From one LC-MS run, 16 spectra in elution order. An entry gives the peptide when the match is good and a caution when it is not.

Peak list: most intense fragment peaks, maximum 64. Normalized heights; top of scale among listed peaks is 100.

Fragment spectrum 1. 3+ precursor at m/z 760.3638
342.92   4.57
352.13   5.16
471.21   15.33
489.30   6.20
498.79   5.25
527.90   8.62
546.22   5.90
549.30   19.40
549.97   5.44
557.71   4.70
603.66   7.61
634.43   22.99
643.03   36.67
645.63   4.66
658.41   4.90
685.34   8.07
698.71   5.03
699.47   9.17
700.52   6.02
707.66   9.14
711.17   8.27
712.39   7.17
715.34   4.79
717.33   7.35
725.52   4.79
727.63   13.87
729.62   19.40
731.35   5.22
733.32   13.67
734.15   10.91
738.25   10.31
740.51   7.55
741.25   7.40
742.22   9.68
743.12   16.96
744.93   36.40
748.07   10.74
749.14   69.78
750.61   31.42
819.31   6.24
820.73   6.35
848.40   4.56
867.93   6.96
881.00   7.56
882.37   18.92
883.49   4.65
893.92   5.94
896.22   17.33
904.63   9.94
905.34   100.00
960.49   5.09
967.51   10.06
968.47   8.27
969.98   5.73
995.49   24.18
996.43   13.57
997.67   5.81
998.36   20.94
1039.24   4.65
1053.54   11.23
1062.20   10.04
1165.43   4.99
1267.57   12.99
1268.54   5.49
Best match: GARGEP(+15.99)GPSGLP(+15.99)GP(+15.99)P(+15.99)GERGGP(+15.99)GSR
Probability correct: 40%
Assignments:
471.21 b(5)
489.30 y(5)
546.22 y(6)
557.71 y(11)++
643.03 y(13)++
685.34 y(7)-NH3
699.47 y(14)++
738.25 b(8)
848.40 y(18)++
882.37 b(10)
883.49 b(10) M+1
896.22 b(19)++ or y(19)-H2O++
905.34 y(19)++
967.51 a(11)
995.49 b(11)
996.43 b(11) M+1
998.36 y(21)++
1165.43 b(13)
1267.57 y(13)-NH3
1268.54 y(13)-NH3 M+1

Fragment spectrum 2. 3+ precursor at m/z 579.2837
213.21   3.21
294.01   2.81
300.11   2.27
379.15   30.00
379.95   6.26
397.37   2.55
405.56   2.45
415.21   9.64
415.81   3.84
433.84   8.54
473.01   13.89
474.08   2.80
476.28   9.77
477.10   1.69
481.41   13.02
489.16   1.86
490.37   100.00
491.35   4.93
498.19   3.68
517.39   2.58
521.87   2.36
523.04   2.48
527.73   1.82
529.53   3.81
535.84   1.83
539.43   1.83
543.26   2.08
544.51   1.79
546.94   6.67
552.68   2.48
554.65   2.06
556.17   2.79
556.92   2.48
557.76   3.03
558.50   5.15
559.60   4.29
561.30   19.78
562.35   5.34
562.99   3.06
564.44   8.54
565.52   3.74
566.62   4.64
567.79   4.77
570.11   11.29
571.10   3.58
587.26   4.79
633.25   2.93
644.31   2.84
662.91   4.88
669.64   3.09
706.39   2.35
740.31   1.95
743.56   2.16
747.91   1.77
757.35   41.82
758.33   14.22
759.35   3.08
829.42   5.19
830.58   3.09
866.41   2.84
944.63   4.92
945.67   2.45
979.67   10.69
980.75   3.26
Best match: GARGEPGPSGLP(+15.99)GP(+15.99)P(+15.99)GER
Probability correct: 75%
Assignments:
379.15 y(7)++
433.84 b(10)++
481.41 b(11)-H2O++
490.37 b(11)++
546.94 b(12)++
570.11 y(5)-NH3
571.10 y(5)-NH3 M+1
587.26 y(5)
644.31 y(6)
757.35 y(7)
758.33 y(7) M+1
866.41 b(10)
979.67 b(11)
980.75 b(11) M+1

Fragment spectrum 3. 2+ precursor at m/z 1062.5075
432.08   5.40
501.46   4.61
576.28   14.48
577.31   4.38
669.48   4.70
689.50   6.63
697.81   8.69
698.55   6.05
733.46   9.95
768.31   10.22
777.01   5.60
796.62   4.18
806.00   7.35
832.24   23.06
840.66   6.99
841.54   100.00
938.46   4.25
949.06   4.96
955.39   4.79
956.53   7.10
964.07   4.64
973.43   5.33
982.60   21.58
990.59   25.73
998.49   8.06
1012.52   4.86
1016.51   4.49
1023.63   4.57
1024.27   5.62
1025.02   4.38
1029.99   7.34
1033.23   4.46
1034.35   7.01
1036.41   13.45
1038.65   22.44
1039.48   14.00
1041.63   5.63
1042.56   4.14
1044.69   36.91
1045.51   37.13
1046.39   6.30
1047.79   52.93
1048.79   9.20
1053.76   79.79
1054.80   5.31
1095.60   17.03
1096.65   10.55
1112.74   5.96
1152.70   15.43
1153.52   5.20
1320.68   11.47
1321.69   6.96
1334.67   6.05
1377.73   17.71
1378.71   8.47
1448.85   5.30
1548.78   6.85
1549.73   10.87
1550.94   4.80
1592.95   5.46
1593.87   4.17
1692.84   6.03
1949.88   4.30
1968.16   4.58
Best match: GSP(+15.99)GEAGSAGPAGPP(+15.99)GLRGSP(+15.99)GSR
Probability correct: 65%
Could also be: GSP(+15.99)GEAGSAGPAGP(+15.99)PGLRGSP(+15.99)GSR, 5%
Assignments (first sequence):
432.08 y(4)
576.28 y(6)
577.31 y(6) M+1
669.48 y(14)++
697.81 y(15)++
733.46 y(16)++
777.01 y(17)++
955.39 b(12)
990.59 y(22)++
998.49 y(10)-NH3
1012.52 b(13)
1053.76 parent-H2O++
1095.60 y(11)-NH3
1096.65 y(11)-NH3 M+1
1112.74 y(11)
1152.70 y(12)-NH3
1153.52 y(12)-NH3 M+1
1320.68 y(14)-NH3
1321.69 y(14)-NH3 M+1
1377.73 y(15)-NH3
1378.71 y(15)-NH3 M+1
1448.85 y(16)-NH3
1548.78 b(18)
1692.84 b(20)
1949.88 b(23)

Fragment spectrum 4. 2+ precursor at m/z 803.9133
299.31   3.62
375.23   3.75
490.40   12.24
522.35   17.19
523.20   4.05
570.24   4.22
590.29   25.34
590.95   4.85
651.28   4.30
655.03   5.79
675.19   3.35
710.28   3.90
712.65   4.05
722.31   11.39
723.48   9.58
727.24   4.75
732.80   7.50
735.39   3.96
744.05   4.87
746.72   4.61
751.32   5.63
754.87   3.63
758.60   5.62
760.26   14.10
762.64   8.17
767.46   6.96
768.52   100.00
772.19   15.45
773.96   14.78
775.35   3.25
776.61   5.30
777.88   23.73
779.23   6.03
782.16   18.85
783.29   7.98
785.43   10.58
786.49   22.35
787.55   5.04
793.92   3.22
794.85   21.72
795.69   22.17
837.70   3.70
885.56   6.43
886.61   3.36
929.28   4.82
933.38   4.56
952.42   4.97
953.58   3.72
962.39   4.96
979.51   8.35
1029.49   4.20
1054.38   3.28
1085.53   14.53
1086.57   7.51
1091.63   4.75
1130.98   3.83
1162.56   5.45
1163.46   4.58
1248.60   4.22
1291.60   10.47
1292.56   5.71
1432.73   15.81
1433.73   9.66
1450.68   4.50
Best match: (+57.02)-LKEAETRAEFAER
Probability correct: 55%
Could also be: LK(+57.02)EAETRAEFAER, 20%
Assignments (first sequence):
299.31 b(2)
375.23 y(3)
490.40 y(8)++
522.35 y(4)
523.20 y(4) M+1
590.29 y(10)++
651.28 y(5)
722.31 y(6)
794.85 parent-H2O++
795.69 parent-NH3++
885.56 b(7)
886.61 b(7) M+1
962.39 y(8)-NH3
979.51 y(8)
1085.53 b(9)
1086.57 b(9) M+1
1162.56 y(10)-NH3
1163.46 y(10)-NH3 M+1
1291.60 y(11)-NH3
1292.56 y(11)-NH3 M+1
1432.73 b(12)
1433.73 b(12) M+1

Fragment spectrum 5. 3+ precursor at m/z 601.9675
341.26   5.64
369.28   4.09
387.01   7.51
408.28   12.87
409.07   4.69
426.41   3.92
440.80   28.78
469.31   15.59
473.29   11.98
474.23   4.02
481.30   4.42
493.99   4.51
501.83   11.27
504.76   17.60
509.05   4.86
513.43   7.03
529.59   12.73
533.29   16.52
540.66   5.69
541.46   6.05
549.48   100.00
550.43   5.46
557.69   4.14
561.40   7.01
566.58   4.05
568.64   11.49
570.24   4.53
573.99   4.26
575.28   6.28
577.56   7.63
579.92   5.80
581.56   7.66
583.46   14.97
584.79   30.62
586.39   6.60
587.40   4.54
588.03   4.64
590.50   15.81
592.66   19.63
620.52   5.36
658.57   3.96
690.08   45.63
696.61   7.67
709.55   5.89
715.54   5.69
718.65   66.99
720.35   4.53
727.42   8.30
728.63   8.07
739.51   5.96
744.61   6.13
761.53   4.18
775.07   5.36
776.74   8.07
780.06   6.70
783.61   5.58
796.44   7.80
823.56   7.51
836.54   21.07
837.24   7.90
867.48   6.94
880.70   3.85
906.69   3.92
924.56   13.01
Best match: TGPP(+15.99)GP(+15.99)SGIAGPP(+15.99)GPP(+15.99)GAAGK
Probability correct: 30%
Assignments:
369.28 b(4)
408.28 b(5)-H2O
440.80 y(10)++
469.31 y(11)++
504.76 y(12)++
690.08 y(16)++
718.65 y(17)++
796.44 b(9)
867.48 b(10)
924.56 b(11)

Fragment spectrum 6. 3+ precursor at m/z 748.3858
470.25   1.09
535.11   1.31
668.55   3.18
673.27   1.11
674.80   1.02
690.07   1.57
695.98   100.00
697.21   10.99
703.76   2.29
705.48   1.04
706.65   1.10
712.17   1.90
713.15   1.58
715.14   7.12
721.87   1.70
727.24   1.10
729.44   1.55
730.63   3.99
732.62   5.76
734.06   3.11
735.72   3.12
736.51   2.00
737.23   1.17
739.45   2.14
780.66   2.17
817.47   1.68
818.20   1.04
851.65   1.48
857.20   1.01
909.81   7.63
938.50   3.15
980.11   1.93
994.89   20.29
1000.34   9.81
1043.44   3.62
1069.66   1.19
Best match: TGPP(+15.99)GPSGIAGPP(+15.99)GPP(+15.99)GAAGKEGIR
Probability correct: 30%
Assignments:
668.55 y(14)++
695.98 y(23)+++
715.14 y(24)+++
730.63 y(7)
732.62 y(16)++
909.81 y(20)++
994.89 y(22)++
1043.44 y(23)++

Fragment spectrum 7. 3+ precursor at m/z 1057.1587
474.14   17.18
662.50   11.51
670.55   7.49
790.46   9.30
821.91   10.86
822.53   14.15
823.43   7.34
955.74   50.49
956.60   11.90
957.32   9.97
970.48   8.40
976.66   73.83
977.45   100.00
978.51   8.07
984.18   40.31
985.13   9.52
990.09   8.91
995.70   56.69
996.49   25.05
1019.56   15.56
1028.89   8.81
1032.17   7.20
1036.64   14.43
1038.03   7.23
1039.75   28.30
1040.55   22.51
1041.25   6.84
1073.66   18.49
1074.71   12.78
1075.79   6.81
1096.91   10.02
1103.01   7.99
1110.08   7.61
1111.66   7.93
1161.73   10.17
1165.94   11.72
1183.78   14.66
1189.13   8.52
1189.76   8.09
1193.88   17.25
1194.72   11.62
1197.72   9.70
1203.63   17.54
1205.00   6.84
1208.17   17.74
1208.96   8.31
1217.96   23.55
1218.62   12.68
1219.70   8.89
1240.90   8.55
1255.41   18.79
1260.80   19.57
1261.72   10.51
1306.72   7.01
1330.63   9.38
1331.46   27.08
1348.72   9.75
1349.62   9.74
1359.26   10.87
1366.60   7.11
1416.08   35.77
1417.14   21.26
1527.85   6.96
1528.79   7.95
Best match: GGAGPP(+15.99)GPEGGKGPAGPP(+15.99)GPP(+15.99)GASGSP(+15.99)GLQGMP(+15.99)GER
Probability correct: 35%
Assignments:
474.14 y(4)
662.50 y(6)
790.46 y(7)
955.74 y(20)++
976.66 y(32)+++
977.45 b(24)++
984.18 y(21)++
995.70 y(33)+++
1019.56 y(22)++ or y(34)+++
1073.66 y(10)
1074.71 y(10) M+1
1096.91 y(24)++ or b(27)-H2O++
1189.13 y(26)++
1203.63 b(15)
1217.96 y(27)++
1260.80 b(16)
1261.72 b(16) M+1
1330.63 y(29)++
1348.72 b(32)++
1359.26 y(30)++
1416.08 y(31)++

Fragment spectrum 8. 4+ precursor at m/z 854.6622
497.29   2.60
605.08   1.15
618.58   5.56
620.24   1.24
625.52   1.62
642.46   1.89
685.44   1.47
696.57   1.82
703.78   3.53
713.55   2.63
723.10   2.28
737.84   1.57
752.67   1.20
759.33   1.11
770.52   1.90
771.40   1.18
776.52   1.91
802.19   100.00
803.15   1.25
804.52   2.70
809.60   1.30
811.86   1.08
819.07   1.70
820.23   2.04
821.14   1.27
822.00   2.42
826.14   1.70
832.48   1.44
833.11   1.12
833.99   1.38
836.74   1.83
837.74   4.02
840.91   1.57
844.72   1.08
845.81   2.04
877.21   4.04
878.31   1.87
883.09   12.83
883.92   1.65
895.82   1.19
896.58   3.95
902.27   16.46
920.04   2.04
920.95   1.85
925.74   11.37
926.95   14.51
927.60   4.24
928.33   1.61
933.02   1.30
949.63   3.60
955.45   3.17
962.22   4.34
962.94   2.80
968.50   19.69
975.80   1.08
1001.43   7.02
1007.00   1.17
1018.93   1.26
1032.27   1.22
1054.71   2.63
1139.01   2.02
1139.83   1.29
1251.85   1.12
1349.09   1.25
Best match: GNDGAVGAAGP(+15.99)P(+15.99)GPTGPTGPP(+15.99)GFP(+15.99)GAVGAKGEAGPQGAR
Probability correct: 10%
Could also be: GNDGAVGAAGPP(+15.99)GP(+15.99)TGPTGPP(+15.99)GFP(+15.99)GAVGAKGEAGPQGAR, 10%; GNDGAVGAAGPP(+15.99)GPTGP(+15.99)TGPP(+15.99)GFP(+15.99)GAVGAKGEAGPQGAR, 10%
Assignments (first sequence):
497.29 b(6)-NH3
618.58 y(20)+++
713.55 b(9)
883.09 y(29)+++
902.27 y(30)+++
925.74 y(31)+++
926.95 y(20)++
955.45 y(21)++
968.50 y(33)+++ or a(12)
1001.43 y(34)+++
1054.71 y(23)++

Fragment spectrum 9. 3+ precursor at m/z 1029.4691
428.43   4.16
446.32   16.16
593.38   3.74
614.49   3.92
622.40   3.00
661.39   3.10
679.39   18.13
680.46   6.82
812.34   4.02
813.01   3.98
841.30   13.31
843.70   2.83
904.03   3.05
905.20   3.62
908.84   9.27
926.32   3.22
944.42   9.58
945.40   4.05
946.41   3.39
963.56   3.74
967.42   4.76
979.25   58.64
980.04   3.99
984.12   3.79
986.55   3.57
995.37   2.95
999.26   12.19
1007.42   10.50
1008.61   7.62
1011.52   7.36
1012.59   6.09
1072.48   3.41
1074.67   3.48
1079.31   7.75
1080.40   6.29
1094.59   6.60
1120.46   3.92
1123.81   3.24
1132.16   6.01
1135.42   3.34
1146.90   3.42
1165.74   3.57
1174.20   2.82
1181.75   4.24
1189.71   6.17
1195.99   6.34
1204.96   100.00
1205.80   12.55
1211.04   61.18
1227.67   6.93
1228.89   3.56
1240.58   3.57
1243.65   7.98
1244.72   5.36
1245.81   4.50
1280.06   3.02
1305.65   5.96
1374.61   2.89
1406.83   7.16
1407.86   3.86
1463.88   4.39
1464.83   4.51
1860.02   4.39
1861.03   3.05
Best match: GLP(+15.99)GPP(+15.99)GAP(+15.99)GPQGFQGP(+15.99)PGEPGEP(+15.99)GGSGPM(+15.99)GPR
Probability correct: 15%
Could also be: GLP(+15.99)GPP(+15.99)GAPGP(+15.99)QGFQGPP(+15.99)GEPGEP(+15.99)GGSGPM(+15.99)GPR, 15%
Assignments (first sequence):
614.49 y(13)++
661.39 b(8)-H2O
679.39 b(8)
680.46 b(8) M+1
812.34 y(17)++
841.30 y(18)++
905.20 y(19)++
944.42 y(10)
945.40 y(10) M+1
979.25 b(21)++
1007.42 y(21)++ or b(22)++
1074.67 b(12)
1204.96 y(25)++
1227.67 y(13)
1406.83 b(15)
1407.86 b(15) M+1
1463.88 b(16)
1464.83 b(16) M+1
1860.02 b(20)
1861.03 b(20) M+1

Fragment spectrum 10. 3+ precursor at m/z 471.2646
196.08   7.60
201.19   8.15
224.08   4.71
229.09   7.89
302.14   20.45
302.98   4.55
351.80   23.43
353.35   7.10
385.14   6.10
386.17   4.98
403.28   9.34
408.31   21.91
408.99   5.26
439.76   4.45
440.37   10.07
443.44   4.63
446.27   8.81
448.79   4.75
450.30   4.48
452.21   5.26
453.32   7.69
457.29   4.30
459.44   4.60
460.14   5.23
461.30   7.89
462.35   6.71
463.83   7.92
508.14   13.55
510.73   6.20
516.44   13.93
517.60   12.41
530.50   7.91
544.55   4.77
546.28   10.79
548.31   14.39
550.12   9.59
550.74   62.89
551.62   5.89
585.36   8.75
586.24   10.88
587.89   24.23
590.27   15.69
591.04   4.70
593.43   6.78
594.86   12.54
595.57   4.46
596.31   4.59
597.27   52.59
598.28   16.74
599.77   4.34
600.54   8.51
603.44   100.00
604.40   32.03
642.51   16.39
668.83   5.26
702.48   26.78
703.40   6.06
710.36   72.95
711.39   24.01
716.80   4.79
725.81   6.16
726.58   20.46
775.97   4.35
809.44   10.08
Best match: unidentified

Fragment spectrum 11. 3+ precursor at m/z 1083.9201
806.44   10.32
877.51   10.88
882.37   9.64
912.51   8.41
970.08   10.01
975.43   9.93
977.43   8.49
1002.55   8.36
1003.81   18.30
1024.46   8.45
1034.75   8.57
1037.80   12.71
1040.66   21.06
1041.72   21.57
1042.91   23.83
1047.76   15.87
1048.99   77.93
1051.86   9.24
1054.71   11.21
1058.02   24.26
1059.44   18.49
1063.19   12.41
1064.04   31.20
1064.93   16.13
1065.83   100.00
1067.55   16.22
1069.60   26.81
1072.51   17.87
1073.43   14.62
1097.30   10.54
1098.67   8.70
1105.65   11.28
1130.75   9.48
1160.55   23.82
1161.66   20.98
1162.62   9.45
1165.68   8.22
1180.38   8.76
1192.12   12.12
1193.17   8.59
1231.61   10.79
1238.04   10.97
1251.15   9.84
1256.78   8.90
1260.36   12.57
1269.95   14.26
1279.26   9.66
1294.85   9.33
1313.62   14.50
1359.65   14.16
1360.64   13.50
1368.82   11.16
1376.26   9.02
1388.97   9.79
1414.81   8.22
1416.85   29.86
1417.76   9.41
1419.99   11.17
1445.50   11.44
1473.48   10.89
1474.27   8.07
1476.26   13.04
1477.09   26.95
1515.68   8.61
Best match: none found

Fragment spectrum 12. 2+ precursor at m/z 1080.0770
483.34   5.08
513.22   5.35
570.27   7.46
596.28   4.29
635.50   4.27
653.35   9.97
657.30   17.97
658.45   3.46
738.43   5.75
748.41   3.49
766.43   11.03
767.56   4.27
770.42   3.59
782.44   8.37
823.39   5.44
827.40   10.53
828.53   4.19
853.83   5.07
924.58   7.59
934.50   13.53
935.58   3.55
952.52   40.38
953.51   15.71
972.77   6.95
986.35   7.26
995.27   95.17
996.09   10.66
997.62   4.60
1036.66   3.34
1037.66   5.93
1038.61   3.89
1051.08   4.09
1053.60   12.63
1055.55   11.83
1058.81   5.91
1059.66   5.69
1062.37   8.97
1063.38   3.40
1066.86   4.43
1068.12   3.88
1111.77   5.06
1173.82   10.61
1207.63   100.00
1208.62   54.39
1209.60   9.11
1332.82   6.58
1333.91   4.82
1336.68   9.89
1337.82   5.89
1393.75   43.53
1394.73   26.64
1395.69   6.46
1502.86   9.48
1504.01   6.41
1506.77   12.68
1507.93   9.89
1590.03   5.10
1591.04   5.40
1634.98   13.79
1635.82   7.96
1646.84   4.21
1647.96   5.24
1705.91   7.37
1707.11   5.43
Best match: GLP(+15.99)GIAGALGEP(+15.99)GPLGISGPP(+15.99)GAR
Probability correct: 50%
Could also be: GLP(+15.99)GIAGALGEPGP(+15.99)LGISGPP(+15.99)GAR, 20%
Assignments (first sequence):
513.22 y(5)
570.27 y(6)
653.35 b(8)
657.30 y(7)
658.45 y(7) M+1
738.43 a(9)
748.41 b(9)-H2O
766.43 b(9)
767.56 b(9) M+1
770.42 y(8)
823.39 b(10)
827.40 y(9)
828.53 y(9) M+1
924.58 a(11)
934.50 b(11)-H2O
935.58 b(11)-H2O M+1
952.52 b(11)
953.51 b(11) M+1
995.27 y(22)++
1037.66 y(11)
1038.61 y(11) M+1
1207.63 y(13)
1208.62 y(13) M+1
1332.82 b(15)
1333.91 b(15) M+1
1336.68 y(14)
1337.82 y(14) M+1
1393.75 y(15)
1394.73 y(15) M+1
1502.86 b(17)
1504.01 b(17) M+1
1506.77 y(16)
1507.93 y(16) M+1
1634.98 y(18)
1635.82 y(18) M+1
1646.84 b(19)
1647.96 b(19) M+1
1705.91 y(19)
1707.11 y(19) M+1

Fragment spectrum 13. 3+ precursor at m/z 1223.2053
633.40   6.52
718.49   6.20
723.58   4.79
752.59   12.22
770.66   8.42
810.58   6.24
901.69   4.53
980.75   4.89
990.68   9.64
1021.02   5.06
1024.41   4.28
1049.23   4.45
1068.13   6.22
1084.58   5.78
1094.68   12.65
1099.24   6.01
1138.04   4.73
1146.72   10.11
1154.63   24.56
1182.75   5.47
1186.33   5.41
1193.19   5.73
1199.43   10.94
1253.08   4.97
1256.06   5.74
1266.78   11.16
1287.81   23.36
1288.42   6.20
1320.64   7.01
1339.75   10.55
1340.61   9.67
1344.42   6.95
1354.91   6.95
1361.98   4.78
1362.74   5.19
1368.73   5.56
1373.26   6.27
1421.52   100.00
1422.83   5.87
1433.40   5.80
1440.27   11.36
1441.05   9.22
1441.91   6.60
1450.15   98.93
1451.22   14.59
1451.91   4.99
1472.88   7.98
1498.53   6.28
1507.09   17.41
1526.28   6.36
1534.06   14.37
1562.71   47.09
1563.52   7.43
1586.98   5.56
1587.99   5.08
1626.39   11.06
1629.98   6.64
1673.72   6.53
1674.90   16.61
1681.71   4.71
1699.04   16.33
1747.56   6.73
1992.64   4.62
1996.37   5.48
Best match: GSQGSQGPAGPP(+15.99)GPP(+15.99)GPP(+15.99)GPP(+15.99)GVSGGGYDFGFEGDFYR
Probability correct: 25%
Assignments:
752.59 b(9)-H2O
770.66 b(9)
810.58 b(10)-NH3
990.68 y(8)
1049.23 y(20)++
1094.68 b(13)
1182.75 y(23)++
1287.81 y(25)++ or b(15)-NH3
1339.75 b(30)++
1361.98 b(16)
1421.52 y(28)++
1472.88 y(12)
1534.06 y(31)++
1586.98 y(14)
1587.99 y(14) M+1
1626.39 y(33)++
1673.72 y(15)
1747.56 b(37)++

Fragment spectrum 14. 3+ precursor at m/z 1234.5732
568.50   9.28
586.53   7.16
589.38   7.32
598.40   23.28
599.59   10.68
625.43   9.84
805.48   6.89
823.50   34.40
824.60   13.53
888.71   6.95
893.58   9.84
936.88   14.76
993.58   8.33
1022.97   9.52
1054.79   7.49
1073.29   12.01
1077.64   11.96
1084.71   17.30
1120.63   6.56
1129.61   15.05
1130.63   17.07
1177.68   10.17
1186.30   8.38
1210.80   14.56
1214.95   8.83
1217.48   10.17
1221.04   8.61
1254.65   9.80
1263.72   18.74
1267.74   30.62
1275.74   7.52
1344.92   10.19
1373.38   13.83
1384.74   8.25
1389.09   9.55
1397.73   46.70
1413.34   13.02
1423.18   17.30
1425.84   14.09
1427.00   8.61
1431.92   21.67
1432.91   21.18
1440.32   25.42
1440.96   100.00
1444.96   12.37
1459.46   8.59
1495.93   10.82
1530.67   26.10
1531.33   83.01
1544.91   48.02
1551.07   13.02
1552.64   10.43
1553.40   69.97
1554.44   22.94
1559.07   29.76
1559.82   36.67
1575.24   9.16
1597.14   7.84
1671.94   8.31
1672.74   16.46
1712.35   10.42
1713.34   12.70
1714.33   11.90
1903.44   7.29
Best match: TGDSGPAGPP(+15.99)GPP(+15.99)GPP(+15.99)GP(+15.99)PGPPSGGYDFSFLPQPPQEK
Probability correct: 25%
Could also be: TGDSGPAGP(+15.99)P(+15.99)GPPGPP(+15.99)GPP(+15.99)GPPSGGYDFSFLPQPPQEK, 5%
Assignments (first sequence):
586.53 b(7)
589.38 b(14)++
598.40 y(5)
599.59 y(5) M+1
625.43 b(8)-H2O
805.48 y(7)-H2O
823.50 y(7)
824.60 y(7) M+1
1073.29 y(20)++
1120.63 b(13)
1129.61 y(21)++
1177.68 b(14)
1214.95 y(23)++
1440.32 b(31)++
1530.67 y(30)++
1559.07 y(31)++

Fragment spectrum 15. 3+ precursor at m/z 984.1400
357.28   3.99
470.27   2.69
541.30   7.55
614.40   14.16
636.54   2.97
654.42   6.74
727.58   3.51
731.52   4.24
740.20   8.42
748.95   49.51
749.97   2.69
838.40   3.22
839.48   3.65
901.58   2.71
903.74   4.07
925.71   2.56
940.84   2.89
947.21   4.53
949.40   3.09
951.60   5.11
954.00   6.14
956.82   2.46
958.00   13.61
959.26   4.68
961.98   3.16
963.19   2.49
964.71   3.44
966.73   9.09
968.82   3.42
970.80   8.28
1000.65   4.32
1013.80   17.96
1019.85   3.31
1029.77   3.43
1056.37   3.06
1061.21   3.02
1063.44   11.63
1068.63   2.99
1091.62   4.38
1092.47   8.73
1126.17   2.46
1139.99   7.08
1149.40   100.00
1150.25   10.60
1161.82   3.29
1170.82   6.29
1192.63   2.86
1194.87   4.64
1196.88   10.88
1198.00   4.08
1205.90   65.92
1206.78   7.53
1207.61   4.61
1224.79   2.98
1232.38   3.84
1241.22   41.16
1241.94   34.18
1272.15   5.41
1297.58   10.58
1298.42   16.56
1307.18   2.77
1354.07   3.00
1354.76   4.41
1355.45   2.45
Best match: DQLLAIN(+0.98)GVSC(+57.02)TNFSHASAMTLIDASGR
Probability correct: 80%
Could also be: DQLLAINGVSC(+57.02)TN(+0.98)FSHASAMTLIDASGR, 5%
Taxon: Mus musculus
Assignments (first sequence):
357.28 b(3)
470.27 b(4)
541.30 b(5)
654.42 b(6)
731.52 y(7)
839.48 y(16)++
1013.80 y(19)++
1063.44 y(20)++
1091.62 y(21)++
1149.40 y(22)++
1192.63 y(12)
1196.88 y(23)-H2O++ or y(23)-NH3++
1205.90 y(23)++
1241.22 y(24)++
1297.58 y(25)++
1354.07 y(26)++

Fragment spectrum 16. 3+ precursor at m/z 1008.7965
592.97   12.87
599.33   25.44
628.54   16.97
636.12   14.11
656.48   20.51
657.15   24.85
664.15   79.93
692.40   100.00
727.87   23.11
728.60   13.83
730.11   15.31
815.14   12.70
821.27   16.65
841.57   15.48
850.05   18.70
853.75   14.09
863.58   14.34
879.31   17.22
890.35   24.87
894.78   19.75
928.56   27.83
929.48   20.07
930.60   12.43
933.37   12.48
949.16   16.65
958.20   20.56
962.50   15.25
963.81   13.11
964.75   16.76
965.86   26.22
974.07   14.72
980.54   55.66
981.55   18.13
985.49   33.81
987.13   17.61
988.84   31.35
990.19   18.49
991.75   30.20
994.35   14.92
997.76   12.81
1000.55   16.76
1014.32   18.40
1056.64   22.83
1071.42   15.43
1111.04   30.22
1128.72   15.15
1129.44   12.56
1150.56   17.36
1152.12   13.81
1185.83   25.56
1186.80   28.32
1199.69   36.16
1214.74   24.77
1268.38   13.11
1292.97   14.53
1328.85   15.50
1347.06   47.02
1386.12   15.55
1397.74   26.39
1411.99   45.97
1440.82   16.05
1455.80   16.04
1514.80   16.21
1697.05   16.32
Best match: MAEASEAMC(+57.02)LEGAEW(+31.99)ELSKENIQPLR
Probability correct: 30%
Assignments:
599.33 y(10)++
664.15 y(11)++
821.27 b(8)
850.05 b(15)++
980.54 y(8)-NH3
981.55 y(8)-NH3 M+1
997.76 y(8)
1199.69 b(21)++
1268.38 y(21)++
1347.06 y(23)++
1411.99 y(24)++

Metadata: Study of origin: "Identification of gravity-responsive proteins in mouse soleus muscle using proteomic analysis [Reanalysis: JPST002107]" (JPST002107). Sample origin: Mus musculus. Recorded for this sample: strain: C57BL/6J; material: soleus muscle; treatment: hypergravity. Digestion was done with trypsin. Analysis was carried out on LTQ Orbitrap Elite. Low-resolution MS/MS; allow 0.5 m/z on fragment masses.